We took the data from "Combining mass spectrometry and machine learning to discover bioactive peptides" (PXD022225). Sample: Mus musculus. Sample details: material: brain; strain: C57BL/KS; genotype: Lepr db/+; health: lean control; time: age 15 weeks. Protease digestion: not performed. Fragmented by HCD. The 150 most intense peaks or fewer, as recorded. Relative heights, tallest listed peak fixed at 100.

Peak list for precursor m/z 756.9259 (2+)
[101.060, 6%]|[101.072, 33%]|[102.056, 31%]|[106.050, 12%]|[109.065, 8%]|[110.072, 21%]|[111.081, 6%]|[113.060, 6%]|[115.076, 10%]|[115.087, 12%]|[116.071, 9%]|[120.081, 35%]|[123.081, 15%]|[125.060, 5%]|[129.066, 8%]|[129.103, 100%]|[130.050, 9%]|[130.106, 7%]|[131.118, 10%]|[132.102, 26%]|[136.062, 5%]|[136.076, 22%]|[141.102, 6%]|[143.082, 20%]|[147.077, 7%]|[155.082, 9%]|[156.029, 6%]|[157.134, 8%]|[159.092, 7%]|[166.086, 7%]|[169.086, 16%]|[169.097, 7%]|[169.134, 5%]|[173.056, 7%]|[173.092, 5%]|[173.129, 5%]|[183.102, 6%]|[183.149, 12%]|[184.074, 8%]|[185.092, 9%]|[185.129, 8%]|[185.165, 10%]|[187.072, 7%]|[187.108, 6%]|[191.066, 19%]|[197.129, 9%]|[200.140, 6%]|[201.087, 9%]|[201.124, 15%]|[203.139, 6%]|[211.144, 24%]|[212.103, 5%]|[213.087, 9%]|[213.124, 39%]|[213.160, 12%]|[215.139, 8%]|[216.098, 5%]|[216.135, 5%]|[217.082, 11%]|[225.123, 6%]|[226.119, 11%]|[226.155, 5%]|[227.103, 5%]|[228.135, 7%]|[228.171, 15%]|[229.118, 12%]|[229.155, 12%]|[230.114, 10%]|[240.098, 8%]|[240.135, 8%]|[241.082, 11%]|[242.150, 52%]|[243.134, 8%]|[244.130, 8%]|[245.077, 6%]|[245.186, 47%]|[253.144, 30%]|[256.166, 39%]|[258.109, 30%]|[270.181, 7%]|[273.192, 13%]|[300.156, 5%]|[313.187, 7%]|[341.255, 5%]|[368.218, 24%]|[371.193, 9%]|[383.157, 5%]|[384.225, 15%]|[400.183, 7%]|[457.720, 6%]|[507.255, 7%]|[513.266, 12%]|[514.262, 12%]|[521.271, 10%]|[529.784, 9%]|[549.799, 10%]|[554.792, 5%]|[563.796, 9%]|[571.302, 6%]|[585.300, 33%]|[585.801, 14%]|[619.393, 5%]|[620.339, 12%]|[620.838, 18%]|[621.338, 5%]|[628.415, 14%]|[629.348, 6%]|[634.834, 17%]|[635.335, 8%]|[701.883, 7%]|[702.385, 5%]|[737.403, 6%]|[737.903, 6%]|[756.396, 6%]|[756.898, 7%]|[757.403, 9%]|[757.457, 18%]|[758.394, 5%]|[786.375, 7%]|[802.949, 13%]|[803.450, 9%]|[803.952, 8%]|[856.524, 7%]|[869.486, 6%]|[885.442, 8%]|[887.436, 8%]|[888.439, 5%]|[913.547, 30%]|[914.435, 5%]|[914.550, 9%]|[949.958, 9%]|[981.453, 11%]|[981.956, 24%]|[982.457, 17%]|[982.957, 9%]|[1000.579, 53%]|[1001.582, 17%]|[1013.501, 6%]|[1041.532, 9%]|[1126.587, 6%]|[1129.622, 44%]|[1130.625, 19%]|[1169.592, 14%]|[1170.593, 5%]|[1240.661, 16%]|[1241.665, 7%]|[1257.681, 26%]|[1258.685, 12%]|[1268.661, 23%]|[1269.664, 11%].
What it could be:
#1 AAIQESGVERQVLL 99%
PTMs: none | Theoretical neutral mass: 1511.8308 Da | Precursor error: +4.3 ppm | Matched intensity: 38% | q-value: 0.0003 | Neutral mass: 1511.837 Da | Residues the ladder does not order: V8-E9
Assigned peaks:
- immonium Q, 101.07
- immonium E, 102.06
- a2, 115.09
- y1, 132.10
- b2, 143.08
- int(SGV-H2O), 226.12
- a3, 228.17
- int(SGV), 244.13
- y2, 245.19
- b3, 256.17
- int(AIQ), 313.19
- int(IQE), 371.19
- b4, 384.23
- b5, 513.27
- b10²⁺, 521.27
- b11²⁺, 585.30
- b11²⁺ iso1, 585.80
- y11-H2O²⁺, 620.34
- y11-H2O²⁺ iso1, 620.84
- y11-H2O²⁺ iso2, 621.34
- y5, 628.42
- y11²⁺, 629.35
- b12²⁺, 634.83
- b12²⁺ iso1, 635.34
- y7, 856.52
- y8, 913.55
- y8 iso1, 914.55
- y9, 1000.58
- y9 iso1, 1001.58
- b10, 1041.53
- y10, 1129.62
- y10 iso1, 1130.63
- b11, 1169.59
- b11 iso1, 1170.59
- y11-NH3, 1240.66
- y11-NH3 iso1, 1241.67
- y11, 1257.68
- y11 iso1, 1258.69
- b12, 1268.66
- b12 iso1, 1269.66